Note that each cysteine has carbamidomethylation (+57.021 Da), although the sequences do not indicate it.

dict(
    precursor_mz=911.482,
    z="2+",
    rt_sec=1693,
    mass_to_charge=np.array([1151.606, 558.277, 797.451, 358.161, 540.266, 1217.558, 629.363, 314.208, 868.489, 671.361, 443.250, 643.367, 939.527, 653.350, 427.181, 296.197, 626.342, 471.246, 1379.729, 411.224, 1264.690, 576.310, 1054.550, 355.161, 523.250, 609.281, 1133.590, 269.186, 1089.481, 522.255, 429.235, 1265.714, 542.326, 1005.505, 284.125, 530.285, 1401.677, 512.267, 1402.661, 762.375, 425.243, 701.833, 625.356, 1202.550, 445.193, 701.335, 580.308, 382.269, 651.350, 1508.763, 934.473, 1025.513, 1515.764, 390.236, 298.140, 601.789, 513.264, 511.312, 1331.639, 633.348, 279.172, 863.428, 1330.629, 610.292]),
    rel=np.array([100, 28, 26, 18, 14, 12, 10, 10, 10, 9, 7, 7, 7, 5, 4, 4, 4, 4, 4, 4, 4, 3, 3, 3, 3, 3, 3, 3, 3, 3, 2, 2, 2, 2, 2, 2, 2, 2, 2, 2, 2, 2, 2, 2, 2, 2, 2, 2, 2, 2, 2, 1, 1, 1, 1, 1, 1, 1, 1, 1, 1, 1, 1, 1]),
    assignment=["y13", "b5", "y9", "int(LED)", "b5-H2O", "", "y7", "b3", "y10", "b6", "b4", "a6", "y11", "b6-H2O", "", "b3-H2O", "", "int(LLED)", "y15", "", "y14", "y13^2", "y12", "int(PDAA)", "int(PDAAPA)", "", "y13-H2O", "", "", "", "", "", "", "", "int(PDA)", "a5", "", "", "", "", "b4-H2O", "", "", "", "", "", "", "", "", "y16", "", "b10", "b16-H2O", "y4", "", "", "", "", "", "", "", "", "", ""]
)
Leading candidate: SLLEDIPDAAPAPAATAAK - 99%
Intensity explained: 79% | Taxon: Myxococcus xanthus | Measured neutral mass: 1820.949 Da

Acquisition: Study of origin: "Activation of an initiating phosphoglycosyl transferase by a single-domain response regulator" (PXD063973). Biological source: Myxococcus xanthus DK 1622. For digestion, trypsin was used. Fragmentation: HCD; instrument: Orbitrap Exploris 480.